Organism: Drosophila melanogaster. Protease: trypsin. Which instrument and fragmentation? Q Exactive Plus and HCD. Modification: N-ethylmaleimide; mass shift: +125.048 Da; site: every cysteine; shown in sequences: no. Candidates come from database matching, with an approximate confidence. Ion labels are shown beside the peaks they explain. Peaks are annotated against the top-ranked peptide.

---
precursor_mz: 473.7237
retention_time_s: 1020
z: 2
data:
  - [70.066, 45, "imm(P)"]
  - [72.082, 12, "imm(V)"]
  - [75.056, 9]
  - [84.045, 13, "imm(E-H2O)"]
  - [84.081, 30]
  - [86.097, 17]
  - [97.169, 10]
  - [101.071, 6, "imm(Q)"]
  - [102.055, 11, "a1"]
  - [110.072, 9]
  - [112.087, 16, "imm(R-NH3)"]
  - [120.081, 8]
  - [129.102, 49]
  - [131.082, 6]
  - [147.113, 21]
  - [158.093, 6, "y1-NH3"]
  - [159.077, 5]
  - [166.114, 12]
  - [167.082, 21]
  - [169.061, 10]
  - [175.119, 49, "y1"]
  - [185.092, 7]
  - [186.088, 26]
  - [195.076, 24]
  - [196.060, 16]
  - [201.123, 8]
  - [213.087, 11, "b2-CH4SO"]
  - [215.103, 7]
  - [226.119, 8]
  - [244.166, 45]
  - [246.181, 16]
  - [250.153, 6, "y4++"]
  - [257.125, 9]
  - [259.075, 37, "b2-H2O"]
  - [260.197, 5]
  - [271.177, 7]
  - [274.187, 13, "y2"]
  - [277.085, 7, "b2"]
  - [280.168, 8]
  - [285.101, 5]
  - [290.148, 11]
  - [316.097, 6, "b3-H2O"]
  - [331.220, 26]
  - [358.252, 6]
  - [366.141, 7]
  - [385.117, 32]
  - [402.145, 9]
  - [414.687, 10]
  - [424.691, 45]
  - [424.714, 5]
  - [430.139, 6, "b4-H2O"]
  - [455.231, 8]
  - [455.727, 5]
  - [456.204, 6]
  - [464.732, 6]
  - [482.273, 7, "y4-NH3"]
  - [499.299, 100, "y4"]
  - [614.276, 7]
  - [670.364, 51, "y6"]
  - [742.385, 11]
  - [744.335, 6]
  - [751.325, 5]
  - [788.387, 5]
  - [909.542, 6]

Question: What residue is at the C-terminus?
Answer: R = arginine.

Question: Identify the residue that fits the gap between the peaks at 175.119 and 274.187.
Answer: Spacing 99.068 -> valine (V), residue mass 99.068.

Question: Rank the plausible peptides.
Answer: EM[+15.9949]GNPQVR
Match probability: 98%
Lower-ranked matches: none

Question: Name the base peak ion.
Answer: The peak at m/z 499.299 comes from y4, that is, the last 4 residues (PQVR), charge 1+.

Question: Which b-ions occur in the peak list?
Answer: b2.

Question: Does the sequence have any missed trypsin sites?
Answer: Zero.